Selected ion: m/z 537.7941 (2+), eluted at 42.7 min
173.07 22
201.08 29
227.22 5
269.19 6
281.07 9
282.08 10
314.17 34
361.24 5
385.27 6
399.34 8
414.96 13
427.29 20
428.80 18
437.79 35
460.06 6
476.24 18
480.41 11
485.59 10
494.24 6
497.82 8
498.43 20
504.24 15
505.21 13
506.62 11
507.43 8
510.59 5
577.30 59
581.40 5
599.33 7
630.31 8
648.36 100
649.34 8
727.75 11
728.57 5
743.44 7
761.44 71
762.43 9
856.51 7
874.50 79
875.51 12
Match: TVIIATDADR (confident)
Formula: C45H79N13O17; Explained intensity: 80%; Protein: DNA topoisomerase 1 (topA, Q601V4); Taxon: Mesomycoplasma hyopneumoniae; Neutral mass: 1073.574 Da; Order not shown by the fragments: T1-V2, A8-R10
Interpreted peaks: a2 (173.07); b2 (201.08); b3 (314.17); y3 (361.24); a4 (399.34); b4 (427.29); y8-18(2+) (428.80); y8(2+) (437.79); y4 (476.24); b5-18 (480.41); b5 (498.43); y5 (577.30); b6-18 (581.40); b6 (599.33); y6-18 (630.31); y6 (648.36); y6 isotope (649.34); y7-18 (743.44); y7 (761.44); y7 isotope (762.43); y8-18 (856.51); y8 (874.50); y8 isotope (875.51)

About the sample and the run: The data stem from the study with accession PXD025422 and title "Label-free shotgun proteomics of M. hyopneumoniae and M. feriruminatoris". Organisms in this study: Mesomycoplasma hyopneumoniae 232 and Mycoplasma feriruminatoris. Washed cell pellets lysed in urea or SDS (FASP) buffer, reduced, alkylated, digested with Lys-C then trypsin, C18 desalted; nanoLC C18 120 min gradient on LTQ-Orbitrap Velos Pro, positive DDA top-20 CID. Sample details: strain: 232; material: cells; medium: Hayflick medium without glucose with 0.5% sodium pyruvate; time: 48 h growth. Digestion protease: trypsin. Note that the data were acquired on LTQ Orbitrap Velos with CID fragmentation. Expect fragment mass errors of up to 0.5 m/z.